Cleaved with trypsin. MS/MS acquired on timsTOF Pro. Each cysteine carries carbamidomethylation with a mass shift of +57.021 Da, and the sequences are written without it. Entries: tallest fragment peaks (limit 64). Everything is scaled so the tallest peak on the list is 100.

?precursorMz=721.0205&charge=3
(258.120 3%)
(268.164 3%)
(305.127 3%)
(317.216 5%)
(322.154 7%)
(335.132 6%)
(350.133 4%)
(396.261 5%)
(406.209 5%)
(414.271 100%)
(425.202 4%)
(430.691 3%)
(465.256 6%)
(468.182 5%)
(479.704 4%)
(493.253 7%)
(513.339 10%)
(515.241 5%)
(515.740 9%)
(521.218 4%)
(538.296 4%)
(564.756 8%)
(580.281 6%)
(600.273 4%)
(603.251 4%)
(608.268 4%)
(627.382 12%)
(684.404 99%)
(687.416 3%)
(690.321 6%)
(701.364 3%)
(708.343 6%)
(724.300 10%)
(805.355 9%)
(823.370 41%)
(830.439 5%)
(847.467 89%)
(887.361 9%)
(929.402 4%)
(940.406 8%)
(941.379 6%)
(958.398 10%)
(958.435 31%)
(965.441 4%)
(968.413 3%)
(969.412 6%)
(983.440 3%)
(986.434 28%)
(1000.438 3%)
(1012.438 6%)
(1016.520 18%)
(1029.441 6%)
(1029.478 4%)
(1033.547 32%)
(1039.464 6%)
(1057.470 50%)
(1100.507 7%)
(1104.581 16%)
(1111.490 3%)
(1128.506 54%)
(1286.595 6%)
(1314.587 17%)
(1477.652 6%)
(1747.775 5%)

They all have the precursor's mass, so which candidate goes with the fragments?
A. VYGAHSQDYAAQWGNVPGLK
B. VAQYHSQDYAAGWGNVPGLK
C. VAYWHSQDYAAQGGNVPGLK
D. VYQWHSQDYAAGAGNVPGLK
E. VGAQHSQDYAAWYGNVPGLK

The answer is E. b and y ions that find a matching peak: 7 for A, 8 for B, 7 for C, 7 for D and 19 for E.

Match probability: 0.99
Fragment ions: 268.164: internal PGL, 317.216: y3, 335.132: internal YGN, 350.133: internal DYA, 396.261: y4-H2O, 414.271: y4, 465.256: a5, 468.182: internal HSQD, 493.253: b5, 513.339: y5, 521.218: internal WYGN, 564.756: b11²⁺, 580.281: b6, 627.382: y6, 684.404: y7, 708.343: b7, 805.355: b8-H2O, 823.370: b8, 830.439: y8-NH3, 847.467: y8, 958.435: a9, 968.413: b9-H2O, 969.412: b9-NH3, 986.434: b9, 1016.520: y9-NH3, 1029.478: a10, 1033.547: y9, 1039.464: b10-H2O, 1057.470: b10, 1100.507: a11, 1104.581: y10, 1111.490: b11-NH3, 1128.506: b11, 1286.595: a12, 1314.587: b12, 1477.652: b13, 1747.775: b16